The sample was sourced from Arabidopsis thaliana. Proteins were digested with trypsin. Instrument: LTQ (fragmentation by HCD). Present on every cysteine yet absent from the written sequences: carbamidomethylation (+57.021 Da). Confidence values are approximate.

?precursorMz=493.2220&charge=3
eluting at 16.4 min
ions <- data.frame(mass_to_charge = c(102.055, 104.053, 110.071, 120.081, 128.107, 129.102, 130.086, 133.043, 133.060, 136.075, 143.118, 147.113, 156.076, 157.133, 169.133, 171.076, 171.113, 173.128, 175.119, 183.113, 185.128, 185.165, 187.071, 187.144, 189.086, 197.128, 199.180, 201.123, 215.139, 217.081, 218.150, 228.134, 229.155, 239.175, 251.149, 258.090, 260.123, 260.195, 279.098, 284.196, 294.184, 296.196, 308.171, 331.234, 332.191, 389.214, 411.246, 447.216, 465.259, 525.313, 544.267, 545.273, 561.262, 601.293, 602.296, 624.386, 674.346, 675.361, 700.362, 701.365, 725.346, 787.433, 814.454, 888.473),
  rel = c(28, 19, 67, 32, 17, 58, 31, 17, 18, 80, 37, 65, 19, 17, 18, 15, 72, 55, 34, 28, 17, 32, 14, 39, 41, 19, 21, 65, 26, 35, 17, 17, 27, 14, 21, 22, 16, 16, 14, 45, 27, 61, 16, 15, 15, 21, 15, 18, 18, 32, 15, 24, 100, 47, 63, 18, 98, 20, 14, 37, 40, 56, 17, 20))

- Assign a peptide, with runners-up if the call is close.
  PCYSCGEVGHLAK, high, 99%

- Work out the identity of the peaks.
  imm E at 102.055, imm H at 110.071, y1-18 at 129.102, y1-17 at 130.086, imm C(cam) at 133.043, imm Y at 136.075, y1 at 147.113, y2-17 at 201.123, y2 at 218.150, b2 at 258.090, int GHL at 308.171, y3 at 331.234, y5 at 525.313, y6 at 624.386